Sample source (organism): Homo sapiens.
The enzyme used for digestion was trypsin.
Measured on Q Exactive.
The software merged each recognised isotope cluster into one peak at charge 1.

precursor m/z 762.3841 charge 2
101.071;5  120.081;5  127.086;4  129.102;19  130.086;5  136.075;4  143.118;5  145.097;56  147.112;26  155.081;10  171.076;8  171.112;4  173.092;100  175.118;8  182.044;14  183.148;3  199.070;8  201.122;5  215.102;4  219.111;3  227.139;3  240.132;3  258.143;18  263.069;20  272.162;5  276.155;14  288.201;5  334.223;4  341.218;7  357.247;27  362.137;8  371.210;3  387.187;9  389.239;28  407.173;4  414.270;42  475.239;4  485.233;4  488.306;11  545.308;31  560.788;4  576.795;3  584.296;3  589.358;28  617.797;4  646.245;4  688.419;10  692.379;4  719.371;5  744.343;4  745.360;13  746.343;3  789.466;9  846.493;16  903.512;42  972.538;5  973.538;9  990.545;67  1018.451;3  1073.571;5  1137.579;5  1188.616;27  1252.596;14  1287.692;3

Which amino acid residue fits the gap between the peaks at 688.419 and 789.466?
Here the gap is 101.047, a match for threonine (T) with its residue mass of 101.048.

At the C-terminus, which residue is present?
Lysine, K.

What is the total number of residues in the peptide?
Residues: 15.

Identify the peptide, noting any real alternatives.
TAVDM(ox)SGGTVTVLEK, 99%

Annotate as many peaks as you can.
129.102 -> y1-18, 130.086 -> y1-17, 143.118 -> int AV-28, 145.097 -> a2, 147.112 -> y1, 155.081 -> b2-18, 171.112 -> int AV, 173.092 -> b2, 201.122 -> int TV, 215.102 -> int VD, 258.143 -> y2-18, 263.069 -> int DM(ox), 272.162 -> b3, 276.155 -> y2, 362.137 -> int VDM(ox), 387.187 -> b4, 389.239 -> y3, 488.306 -> y4, 589.358 -> y5, 617.797 -> y12-18^2, 688.419 -> y6, 789.466 -> y7, 846.493 -> y8, 903.512 -> y9, 972.538 -> y10-18, 990.545 -> y10, 1018.451 -> b11-18, 1137.579 -> y11, 1252.596 -> y12

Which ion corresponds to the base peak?
The peak at m/z 173.092 belongs to b2, i.e. the first 2 residues (TA), charge 1+.

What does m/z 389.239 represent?
The m/z 389.239 peak is y3, meaning the last 3 residues (LEK), charge 1+.

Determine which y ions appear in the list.
y1, y2, y3, y4, y5, y6, y7, y8, y9, y10, y11 and y12.